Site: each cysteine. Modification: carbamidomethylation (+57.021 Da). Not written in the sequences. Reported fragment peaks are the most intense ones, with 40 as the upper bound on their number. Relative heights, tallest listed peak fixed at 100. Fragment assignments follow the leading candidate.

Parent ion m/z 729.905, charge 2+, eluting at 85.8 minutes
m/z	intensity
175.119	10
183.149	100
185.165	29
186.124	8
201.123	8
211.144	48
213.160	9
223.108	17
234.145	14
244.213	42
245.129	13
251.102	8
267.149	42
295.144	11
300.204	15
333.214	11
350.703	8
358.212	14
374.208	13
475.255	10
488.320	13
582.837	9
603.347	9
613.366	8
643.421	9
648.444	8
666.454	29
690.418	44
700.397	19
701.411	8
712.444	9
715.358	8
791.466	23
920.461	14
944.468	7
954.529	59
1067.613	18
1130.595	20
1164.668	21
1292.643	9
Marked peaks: 234.145 -> y2 +SK; 333.214 -> y3 +V; 690.418 -> y6 +PFI; 791.466 -> y7 +T; 954.529 -> y8 +Y; 1067.613 -> y9 +I; 1164.668 -> y10 +P; 582.837 -> y10 2+; 295.144 -> b2 +FF; 267.149 -> a2; 358.212 -> int. FPI; 374.208 -> int. PIY; 475.255 -> int. PIYT
Potential peptides:
1. FFPIYTPFIVSK	0.99
PTMs: none
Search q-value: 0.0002
Residues the ladder does not order: P7-I9, S11-K12

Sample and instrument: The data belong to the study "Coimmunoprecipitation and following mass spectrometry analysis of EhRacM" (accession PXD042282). Sample source (organism): Entamoeba histolytica HM-1:IMSS. The sample: strain: HM-1:IMSS; material: trophozoites; genotype: empty vector (pEhEx-HA mock); treatment: DSP crosslinking; medium: BIS medium; extract: anti-HA co-immunoprecipitation eluate. Peptides were generated by digestion with trypsin. Spectra from Orbitrap Fusion Lumos.